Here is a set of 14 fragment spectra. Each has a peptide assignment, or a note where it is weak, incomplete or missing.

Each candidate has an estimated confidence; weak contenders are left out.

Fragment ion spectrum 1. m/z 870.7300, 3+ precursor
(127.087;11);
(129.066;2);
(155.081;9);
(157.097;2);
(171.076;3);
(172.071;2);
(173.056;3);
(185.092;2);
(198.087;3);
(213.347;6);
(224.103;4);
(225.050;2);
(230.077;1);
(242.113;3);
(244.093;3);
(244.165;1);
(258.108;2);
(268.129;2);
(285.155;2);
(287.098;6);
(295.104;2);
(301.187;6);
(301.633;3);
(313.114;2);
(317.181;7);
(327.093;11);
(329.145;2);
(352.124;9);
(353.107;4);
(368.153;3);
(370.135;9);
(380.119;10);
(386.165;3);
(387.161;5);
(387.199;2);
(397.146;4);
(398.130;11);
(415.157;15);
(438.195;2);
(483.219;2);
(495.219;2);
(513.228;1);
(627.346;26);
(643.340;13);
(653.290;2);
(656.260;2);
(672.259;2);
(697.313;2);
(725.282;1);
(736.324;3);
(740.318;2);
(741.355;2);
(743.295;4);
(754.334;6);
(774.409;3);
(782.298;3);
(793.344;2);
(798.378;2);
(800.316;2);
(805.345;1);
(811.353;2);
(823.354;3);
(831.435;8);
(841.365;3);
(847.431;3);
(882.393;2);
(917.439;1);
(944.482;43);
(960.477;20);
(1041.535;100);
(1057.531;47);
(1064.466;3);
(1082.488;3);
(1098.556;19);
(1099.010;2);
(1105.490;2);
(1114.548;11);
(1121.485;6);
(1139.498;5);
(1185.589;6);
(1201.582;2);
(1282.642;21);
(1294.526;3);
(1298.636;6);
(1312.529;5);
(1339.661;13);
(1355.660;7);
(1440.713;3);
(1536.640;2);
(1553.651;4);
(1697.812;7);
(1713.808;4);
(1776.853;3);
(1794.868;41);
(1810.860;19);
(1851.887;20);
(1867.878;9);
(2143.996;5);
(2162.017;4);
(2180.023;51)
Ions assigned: 127.087 [GP-CO internal] | 129.066 [GA internal] | 155.081 [GP internal] | 157.097 [GV internal] | 171.076 [P[Oxidation]G internal] | 172.071 [b2] | 173.056 [DG internal] | 185.092 [AP[Oxidation] internal] | 230.077 [ND internal] | 242.113 [GAP[Oxidation] internal] | 244.093 [DGA internal] | 244.165 [y2] | 258.108 [P[Oxidation]GS internal] | 268.129 [GPP[Oxidation] internal] | 287.098 [b3] | 301.187 [y3] | 327.093 [b4-NH3] | 329.145 [AP[Oxidation]GS internal] | 386.165 [P[Oxidation]GSAG internal] | 387.161 [a5] | 397.146 [b5-H2O] | 398.130 [b5-NH3] | 415.157 [b5] | 483.219 [P[Oxidation]GSAGP internal] | 513.228 [PP[Oxidation]GSTG internal] | 627.346 [y7] | 672.259 [b8] | 725.282 [b9-H2O] | 743.295 [b9] | 774.409 [y8] | 782.298 [b10-H2O] | 800.316 [b10] | 831.435 [y9] | 944.482 [y10] | 1041.535 [y11] | 1098.556 [y12] | 1185.589 [y13] | 1294.526 [b16-H2O] | 1298.636 [y14] | 1312.529 [b16] | 1355.660 [y15] | 1713.808 [y19] | 1810.860 [y20] | 1867.878 [y21]
Leading candidate: GNDGAP[Oxidation]GSAGPP[Oxidation]GSTGP[Oxidation]SGPP[Oxidation]GFP[Oxidation]GGVGPK
Certainty: 25%
Alternative assignments: GNDGAP[Oxidation]GSAGP[Oxidation]P[Oxidation]GSTGPSGPP[Oxidation]GFP[Oxidation]GGVGPK (confidence 25%); GNDGAP[Oxidation]GSAGPP[Oxidation]GSTGPSGP[Oxidation]P[Oxidation]GFP[Oxidation]GGVGPK (confidence 20%)

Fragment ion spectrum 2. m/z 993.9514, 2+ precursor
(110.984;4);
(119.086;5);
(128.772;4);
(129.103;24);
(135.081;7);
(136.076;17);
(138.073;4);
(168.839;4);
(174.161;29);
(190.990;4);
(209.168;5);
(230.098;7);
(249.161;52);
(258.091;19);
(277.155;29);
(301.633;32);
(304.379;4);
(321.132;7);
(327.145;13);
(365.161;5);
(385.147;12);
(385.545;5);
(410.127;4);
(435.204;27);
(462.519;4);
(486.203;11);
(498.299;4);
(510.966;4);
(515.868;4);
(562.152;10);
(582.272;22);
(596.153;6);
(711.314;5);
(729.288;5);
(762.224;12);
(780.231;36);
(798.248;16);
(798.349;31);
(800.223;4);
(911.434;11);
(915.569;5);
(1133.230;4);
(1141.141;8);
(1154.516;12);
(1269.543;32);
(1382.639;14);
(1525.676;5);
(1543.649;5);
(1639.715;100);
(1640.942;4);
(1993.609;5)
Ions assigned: 136.076 [imm. Y] | 230.098 [PC[Carbamidomethyl]-CO internal] | 249.161 [a2] | 258.091 [PC[Carbamidomethyl] internal] | 277.155 [b2] | 435.204 [y3] | 486.203 [PC[Carbamidomethyl]LD internal] | 582.272 [y4] | 711.314 [y5] | 729.288 [PC[Carbamidomethyl]LDNE internal] | 798.349 [y6] | 911.434 [y7] | 1154.516 [y9] | 1269.543 [y10] | 1382.639 [y11] | 1639.715 [y13]
Leading candidate: YIAPC[Carbamidomethyl]LDNELSEFP[Oxidation]M[Oxidation]R
Certainty: 75%
Alternative assignments: none close

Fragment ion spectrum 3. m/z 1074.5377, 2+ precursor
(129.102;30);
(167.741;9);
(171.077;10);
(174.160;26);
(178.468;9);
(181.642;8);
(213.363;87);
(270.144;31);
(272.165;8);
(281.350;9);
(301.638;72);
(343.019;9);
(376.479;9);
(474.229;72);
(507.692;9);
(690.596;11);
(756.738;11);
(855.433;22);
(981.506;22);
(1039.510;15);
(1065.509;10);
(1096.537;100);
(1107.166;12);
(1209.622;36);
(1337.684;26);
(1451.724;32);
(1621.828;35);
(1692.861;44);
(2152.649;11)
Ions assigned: 171.077 [P[Oxidation]G internal] | 270.144 [P[Oxidation]GV internal] | 474.229 [y4] | 855.433 [y9] | 981.506 [y22^2] | 1039.510 [y11] | 1096.537 [y12] | 1209.622 [y13] | 1337.684 [y15] | 1451.724 [y16] | 1621.828 [y18] | 1692.861 [y19]
Leading candidate: GEP[Oxidation]GVAGLNGALGP[Oxidation]AGPGGIP[Oxidation]GER
Certainty: 30%
Alternative assignments: GEP[Oxidation]GVAGLNGALGPAGP[Oxidation]GGIP[Oxidation]GER (confidence 5%)

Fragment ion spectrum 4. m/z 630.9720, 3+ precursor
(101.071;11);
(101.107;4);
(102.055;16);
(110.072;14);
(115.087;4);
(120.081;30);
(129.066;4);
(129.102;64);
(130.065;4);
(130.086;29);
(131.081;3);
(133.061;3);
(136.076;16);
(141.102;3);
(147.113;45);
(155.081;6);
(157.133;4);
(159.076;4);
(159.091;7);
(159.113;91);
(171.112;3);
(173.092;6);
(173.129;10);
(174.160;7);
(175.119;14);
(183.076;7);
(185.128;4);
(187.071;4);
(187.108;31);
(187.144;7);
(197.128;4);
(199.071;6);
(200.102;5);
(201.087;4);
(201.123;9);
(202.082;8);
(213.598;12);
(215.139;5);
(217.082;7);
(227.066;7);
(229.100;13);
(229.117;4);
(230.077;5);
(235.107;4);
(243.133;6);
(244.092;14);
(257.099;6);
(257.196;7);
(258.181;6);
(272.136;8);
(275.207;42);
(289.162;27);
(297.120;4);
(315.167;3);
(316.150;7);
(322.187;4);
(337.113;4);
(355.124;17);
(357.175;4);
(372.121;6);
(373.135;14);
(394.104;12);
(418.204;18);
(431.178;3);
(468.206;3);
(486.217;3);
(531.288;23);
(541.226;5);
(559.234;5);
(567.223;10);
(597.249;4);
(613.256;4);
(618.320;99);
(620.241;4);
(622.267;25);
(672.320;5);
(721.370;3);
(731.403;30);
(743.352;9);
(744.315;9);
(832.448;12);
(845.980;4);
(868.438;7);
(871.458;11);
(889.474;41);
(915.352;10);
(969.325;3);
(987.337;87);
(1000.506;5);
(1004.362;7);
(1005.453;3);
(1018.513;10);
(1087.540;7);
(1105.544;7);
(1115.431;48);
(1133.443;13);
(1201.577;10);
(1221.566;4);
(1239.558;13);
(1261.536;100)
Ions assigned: 101.071 [imm. Q] | 102.055 [imm. E] | 159.113 [a2] | 175.119 [y1] | 187.108 [b2] | 272.136 [y2-NH3] | 289.162 [y2] | 315.167 [LNS internal] | 316.150 [b3] | 355.124 [EDQ-H2O internal] | 357.175 [DQL internal] | 373.135 [EDQ internal] | 418.204 [y3] | 431.178 [b4] | 486.217 [EDQL internal] | 531.288 [y4] | 541.226 [b5-H2O] | 559.234 [b5] | 618.320 [y5] | 672.320 [b6] | 731.403 [y6] | 832.448 [y7] | 871.458 [y8-H2O] | 889.474 [y8] | 1000.506 [y9-H2O] | 1018.513 [y9] | 1087.540 [y10-H2O] | 1105.544 [y10] | 1201.577 [y11-H2O]
Leading candidate: SVEDQLNSEGTLSLENR
Certainty: 75%
Alternative assignments: none close

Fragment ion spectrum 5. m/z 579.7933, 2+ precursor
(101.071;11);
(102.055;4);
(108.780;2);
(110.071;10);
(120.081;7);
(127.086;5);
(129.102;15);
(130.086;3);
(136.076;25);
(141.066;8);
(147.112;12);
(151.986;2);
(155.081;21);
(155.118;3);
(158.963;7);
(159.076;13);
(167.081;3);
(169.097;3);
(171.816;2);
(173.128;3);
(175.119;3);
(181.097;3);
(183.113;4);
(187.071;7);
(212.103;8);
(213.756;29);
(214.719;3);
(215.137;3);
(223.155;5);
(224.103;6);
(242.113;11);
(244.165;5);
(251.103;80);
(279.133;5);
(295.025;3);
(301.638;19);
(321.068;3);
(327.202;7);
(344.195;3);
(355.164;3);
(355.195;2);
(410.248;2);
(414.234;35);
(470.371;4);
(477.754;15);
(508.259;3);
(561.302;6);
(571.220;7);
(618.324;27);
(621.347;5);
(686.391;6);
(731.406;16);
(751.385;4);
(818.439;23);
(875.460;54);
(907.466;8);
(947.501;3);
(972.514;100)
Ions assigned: 102.055 [imm. E] | 120.081 [imm. F] | 127.086 [PG-CO internal] | 129.102 [y1-H2O] | 130.086 [y1-NH3] | 147.112 [y1] | 155.081 [PG internal] | 159.076 [a2] | 187.071 [b2] | 224.103 [PGS-H2O internal] | 242.113 [PGS internal] | 244.165 [y2] | 355.195 [PGSI internal] | 414.234 [y4] | 477.754 [y10-H2O^2] | 561.302 [y5] | 618.324 [y6] | 731.406 [y7] | 818.439 [y8] | 875.460 [y9] | 972.514 [y10]
Leading candidate: GEPGSIGFP[Oxidation]GPK
Certainty: 75%
Alternative assignments: none close

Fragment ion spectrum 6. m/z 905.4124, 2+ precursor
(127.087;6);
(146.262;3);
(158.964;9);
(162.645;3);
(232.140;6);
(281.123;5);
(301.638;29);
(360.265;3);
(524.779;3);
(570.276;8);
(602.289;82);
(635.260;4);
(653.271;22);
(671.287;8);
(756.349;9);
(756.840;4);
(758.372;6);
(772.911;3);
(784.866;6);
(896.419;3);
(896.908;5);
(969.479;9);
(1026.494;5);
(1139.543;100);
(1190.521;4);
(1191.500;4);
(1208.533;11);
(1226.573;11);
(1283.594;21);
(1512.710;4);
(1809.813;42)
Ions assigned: 127.087 [a2] | 232.140 [y2] | 281.123 [b4-H2O] | 570.276 [y12^2] | 602.289 [y6] | 653.271 [b8-H2O] | 671.287 [b8] | 756.349 [y16^2] | 758.372 [y8] | 784.866 [y17^2] | 896.908 [parent-NH3^2] | 969.479 [y10] | 1026.494 [y11] | 1139.543 [y12] | 1190.521 [b14-H2O] | 1191.500 [b14-NH3] | 1208.533 [b14] | 1226.573 [y13] | 1283.594 [y14] | 1809.813 [parent]
Leading candidate: GPSGPMGSP[Oxidation]GPNGVP[Oxidation]GEAGR
Certainty: 75%
Alternative assignments: none close

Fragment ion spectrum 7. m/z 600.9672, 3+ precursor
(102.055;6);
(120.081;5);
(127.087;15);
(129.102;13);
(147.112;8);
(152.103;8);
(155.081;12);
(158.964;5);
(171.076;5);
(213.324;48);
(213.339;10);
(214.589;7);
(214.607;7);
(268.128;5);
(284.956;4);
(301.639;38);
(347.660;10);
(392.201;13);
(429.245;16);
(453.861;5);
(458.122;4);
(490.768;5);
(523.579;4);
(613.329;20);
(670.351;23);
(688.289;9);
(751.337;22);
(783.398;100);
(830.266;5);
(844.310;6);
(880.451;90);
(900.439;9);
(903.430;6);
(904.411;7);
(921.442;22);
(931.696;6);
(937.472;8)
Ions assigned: 127.087 [GP-CO internal] | 129.102 [y1-H2O] | 147.112 [y1] | 155.081 [GP internal] | 171.076 [P[Oxidation]G internal] | 268.128 [GPP[Oxidation] internal] | 392.201 [y9^2] | 429.245 [y5] | 613.329 [y7] | 670.351 [y8] | 783.398 [y9] | 880.451 [y10] | 903.430 [b11-H2O] | 904.411 [b11-NH3] | 921.442 [b11] | 937.472 [y11]
Leading candidate: LGPP[Oxidation]GPSGNAGPP[Oxidation]GPSGPAGK
Certainty: 35%
Alternative assignments: none close

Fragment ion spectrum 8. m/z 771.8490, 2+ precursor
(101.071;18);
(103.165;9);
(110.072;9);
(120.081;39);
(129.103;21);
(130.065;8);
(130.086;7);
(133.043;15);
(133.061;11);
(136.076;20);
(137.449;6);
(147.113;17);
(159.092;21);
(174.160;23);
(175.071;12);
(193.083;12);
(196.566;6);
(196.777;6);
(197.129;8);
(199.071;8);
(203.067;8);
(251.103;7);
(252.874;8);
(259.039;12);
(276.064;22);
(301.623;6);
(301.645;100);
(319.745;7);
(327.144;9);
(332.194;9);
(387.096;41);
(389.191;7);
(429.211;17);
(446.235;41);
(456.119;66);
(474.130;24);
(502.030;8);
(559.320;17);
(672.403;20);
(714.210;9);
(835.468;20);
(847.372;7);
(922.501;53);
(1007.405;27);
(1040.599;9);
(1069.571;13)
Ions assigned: 101.071 [imm. Q] | 120.081 [imm. F] | 129.103 [y1-H2O] | 130.086 [y1-NH3] | 136.076 [imm. Y] | 147.113 [y1] | 251.103 [SY internal] | 259.039 [b2] | 332.194 [y3] | 387.096 [b3] | 429.211 [y4-NH3] | 446.235 [y4] | 456.119 [b4-H2O] | 474.130 [b4] | 559.320 [y5] | 672.403 [y6] | 835.468 [y7] | 922.501 [y8] | 1069.571 [y9]
Leading candidate: C[Pyro-carbamidomethyl]DQSFSYLINGQK
Certainty: 75%
Alternative assignments: none close

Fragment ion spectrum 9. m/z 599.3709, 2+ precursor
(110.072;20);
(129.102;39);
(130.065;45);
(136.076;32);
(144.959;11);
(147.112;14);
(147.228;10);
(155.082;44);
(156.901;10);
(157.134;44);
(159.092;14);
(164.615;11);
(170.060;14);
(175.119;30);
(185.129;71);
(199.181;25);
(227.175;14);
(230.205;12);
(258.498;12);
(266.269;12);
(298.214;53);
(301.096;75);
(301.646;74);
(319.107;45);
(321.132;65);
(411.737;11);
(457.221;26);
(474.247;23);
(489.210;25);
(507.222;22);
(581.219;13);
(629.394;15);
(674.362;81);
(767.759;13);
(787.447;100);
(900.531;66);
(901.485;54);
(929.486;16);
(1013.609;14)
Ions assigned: 157.134 [a2] | 159.092 [imm. W] | 175.119 [y1] | 185.129 [b2] | 199.181 [II-CO internal] | 227.175 [II internal] | 298.214 [b3] | 457.221 [y3-NH3] | 474.247 [y3] | 674.362 [y5] | 787.447 [y6] | 900.531 [y7] | 1013.609 [y8]
Leading candidate: AIILISLP[Oxidation]WR
Certainty: 45%
Alternative assignments: AIILISLPW[Oxidation]R (confidence 30%)

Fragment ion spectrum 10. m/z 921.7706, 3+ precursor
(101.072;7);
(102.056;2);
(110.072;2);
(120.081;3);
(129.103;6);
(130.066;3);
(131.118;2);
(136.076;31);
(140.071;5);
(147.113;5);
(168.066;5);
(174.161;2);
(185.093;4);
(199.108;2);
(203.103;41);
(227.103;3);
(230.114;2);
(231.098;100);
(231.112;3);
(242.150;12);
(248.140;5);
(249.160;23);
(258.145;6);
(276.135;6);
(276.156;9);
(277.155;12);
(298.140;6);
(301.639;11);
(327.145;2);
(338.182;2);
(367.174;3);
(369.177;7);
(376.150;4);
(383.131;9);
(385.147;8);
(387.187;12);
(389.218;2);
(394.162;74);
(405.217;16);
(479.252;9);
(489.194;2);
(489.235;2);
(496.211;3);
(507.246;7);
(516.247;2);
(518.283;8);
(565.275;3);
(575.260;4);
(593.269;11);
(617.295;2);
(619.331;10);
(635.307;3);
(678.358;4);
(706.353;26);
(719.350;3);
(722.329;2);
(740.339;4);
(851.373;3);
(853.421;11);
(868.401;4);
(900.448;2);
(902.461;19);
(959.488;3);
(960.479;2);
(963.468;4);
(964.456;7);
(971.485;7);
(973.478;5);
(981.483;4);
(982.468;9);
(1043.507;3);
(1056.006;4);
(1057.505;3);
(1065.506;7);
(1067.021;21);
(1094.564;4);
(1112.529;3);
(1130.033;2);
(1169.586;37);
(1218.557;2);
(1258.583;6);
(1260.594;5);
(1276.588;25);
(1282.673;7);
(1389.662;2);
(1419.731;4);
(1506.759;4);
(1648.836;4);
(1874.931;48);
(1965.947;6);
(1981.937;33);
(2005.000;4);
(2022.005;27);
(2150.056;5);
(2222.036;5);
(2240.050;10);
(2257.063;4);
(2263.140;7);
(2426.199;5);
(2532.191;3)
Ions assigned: 101.072 [imm. Q] | 102.056 [imm. E] | 110.072 [imm. H] | 120.081 [imm. F] | 129.103 [y1-H2O] | 136.076 [imm. Y] | 147.113 [y1] | 199.108 [PE-CO internal] | 203.103 [y3^2] | 227.103 [PE internal] | 230.114 [AAS internal] | 231.098 [b2] | 242.150 [IQ internal] | 248.140 [QF-CO internal] | 249.160 [YI-CO internal] | 258.145 [y2-H2O] | 276.135 [QF internal] | 276.156 [y2] | 277.155 [YI internal] | 298.140 [PEA internal] | 338.182 [SHL internal] | 367.174 [AASH internal] | 369.177 [PEAA internal] | 376.150 [b3-H2O] | 387.187 [y3-H2O] | 389.218 [IQF internal] | 394.162 [b3] | 405.217 [YIQ internal] | 479.252 [a4] | 489.235 [b4-H2O] | 507.246 [b4] | 518.283 [y4] | 593.269 [PEAASH internal] | 617.295 [b5-H2O] | 619.331 [y5] | 635.307 [b5] | 902.461 [y7] | 982.468 [y17-H2O^2] | 1056.006 [y18-H2O^2] | 1258.583 [y10-H2O] | 1276.588 [y10] | 1981.937 [y17] | 2240.050 [y19-NH3] | 2257.063 [y19]
Leading candidate: TEYIQFPEAASHLP[Oxidation]TC[Carbamidomethyl]PWTIEEK
Certainty: 65%
Alternative assignments: none close

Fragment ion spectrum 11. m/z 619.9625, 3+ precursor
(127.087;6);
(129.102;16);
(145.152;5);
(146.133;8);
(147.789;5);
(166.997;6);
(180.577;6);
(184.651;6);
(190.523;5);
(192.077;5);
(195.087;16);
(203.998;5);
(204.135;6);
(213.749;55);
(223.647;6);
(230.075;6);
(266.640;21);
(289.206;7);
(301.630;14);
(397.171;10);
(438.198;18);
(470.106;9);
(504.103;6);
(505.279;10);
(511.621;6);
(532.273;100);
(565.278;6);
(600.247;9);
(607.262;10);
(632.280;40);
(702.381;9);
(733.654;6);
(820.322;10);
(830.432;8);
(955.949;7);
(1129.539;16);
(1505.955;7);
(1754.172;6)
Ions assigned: 129.102 [y1-H2O] | 195.087 [b2] | 204.135 [y2] | 266.640 [y6^2] | 397.171 [PP[Oxidation]GE internal] | 438.198 [P[Oxidation]GPP[Oxidation]G internal] | 532.273 [y6] | 565.278 [y12^2] | 607.262 [b13^2] | 632.280 [b7] | 702.381 [y8] | 830.432 [y9] | 1129.539 [y12]
Leading candidate: GHP[Oxidation]GPP[Oxidation]GPP[Oxidation]GEQGLSGPSGK
Certainty: 35%
Alternative assignments: none close

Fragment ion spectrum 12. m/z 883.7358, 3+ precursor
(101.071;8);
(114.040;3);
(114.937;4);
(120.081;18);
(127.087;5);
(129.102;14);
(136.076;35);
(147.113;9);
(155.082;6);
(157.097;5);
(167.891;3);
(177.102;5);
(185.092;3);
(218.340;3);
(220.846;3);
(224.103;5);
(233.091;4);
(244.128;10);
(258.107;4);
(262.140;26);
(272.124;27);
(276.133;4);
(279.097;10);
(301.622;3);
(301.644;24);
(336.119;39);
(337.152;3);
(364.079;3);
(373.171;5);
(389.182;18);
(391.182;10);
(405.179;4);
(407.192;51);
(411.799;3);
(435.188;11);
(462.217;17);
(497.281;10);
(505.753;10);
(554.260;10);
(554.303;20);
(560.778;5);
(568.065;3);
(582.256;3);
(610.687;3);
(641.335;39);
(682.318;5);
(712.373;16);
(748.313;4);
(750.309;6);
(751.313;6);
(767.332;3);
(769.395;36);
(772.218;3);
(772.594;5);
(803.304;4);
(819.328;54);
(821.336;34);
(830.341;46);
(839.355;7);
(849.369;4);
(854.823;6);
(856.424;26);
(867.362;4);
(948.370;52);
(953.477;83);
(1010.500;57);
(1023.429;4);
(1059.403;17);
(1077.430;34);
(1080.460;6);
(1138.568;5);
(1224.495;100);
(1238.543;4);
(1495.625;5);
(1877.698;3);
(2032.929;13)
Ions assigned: 101.071 [imm. Q] | 120.081 [imm. F] | 177.102 [a2] | 258.107 [P[Oxidation]GS internal] | 497.281 [y5] | 505.753 [y12^2] | 554.303 [y6] | 560.778 [y13-H2O^2] | 641.335 [y7] | 712.373 [y8] | 769.395 [y9] | 856.424 [y10] | 867.362 [b10-NH3] | 953.477 [y11] | 1010.500 [y12] | 1138.568 [y13] | 1238.543 [b14] | 2032.929 [y23]
Leading candidate: GFNGPSGPP[Oxidation]GPP[Oxidation]GSSGEQGPSGASGPAGPR
Certainty: 30%
Alternative assignments: none close

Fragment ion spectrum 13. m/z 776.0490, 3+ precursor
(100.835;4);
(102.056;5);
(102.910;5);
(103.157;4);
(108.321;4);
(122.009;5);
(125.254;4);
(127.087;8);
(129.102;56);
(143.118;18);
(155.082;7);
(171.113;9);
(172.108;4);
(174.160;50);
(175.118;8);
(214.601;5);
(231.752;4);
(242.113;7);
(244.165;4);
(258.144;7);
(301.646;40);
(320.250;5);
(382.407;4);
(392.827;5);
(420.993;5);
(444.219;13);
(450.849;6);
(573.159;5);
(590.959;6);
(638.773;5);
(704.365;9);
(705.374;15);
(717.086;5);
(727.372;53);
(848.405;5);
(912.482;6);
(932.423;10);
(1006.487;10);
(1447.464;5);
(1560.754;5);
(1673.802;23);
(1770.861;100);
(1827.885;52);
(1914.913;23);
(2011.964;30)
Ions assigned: 102.056 [imm. E] | 127.087 [GP-CO internal] | 143.118 [a2] | 155.082 [GP internal] | 171.113 [b2] | 175.118 [y1] | 242.113 [SGP internal] | 258.144 [b3] | 444.219 [y4] | 727.372 [y7] | 912.482 [y9] | 1006.487 [y20^2] | 1560.754 [y15] | 1673.802 [y16] | 1770.861 [y17] | 1827.885 [y18] | 1914.913 [y19] | 2011.964 [y20]
Leading candidate: GLSGPSGPP[Oxidation]GYEGEIGKP[Oxidation]GLPGDR
Certainty: 70%
Alternative assignments: none close

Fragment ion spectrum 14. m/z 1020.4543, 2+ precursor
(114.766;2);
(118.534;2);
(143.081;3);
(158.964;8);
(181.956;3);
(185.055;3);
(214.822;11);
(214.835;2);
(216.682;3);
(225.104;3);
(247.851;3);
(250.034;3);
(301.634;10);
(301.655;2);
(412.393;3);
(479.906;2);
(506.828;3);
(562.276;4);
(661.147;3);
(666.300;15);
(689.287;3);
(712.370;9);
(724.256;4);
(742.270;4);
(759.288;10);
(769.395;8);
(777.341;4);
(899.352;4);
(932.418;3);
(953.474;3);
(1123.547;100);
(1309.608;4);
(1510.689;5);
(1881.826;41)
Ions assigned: 143.081 [AA internal] | 562.276 [y13^2] | 712.370 [y8] | 769.395 [y9] | 899.352 [b11-H2O] | 932.418 [y22-H2O^2] | 953.474 [y11] | 1123.547 [y13] | 1309.608 [y15] | 1510.689 [y17] | 1881.826 [y22]
Leading candidate: GTP[Oxidation]GGSGSNGEP[Oxidation]GPSGPP[Oxidation]GAAGAR
Certainty: 35%
Alternative assignments: none close

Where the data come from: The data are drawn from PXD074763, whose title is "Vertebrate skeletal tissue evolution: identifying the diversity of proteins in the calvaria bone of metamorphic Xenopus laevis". The material is from Xenopus laevis. The study characterises the protein composition of calvaria (frontoparietal) bone from metamorphic Xenopus laevis tadpoles, to compare variation between sister proteins produced by gene duplication. Bone matrix proteins were extracted sequentially with guanidine (E1) and then EDTA (E2) and analysed by shotgun proteomics. Digestion protease: trypsin. Measurements were performed with Q Exactive HF-X as the instrument. Multiply charged fragments may be listed at their singly charged m/z, since the data were charge-deconvoluted.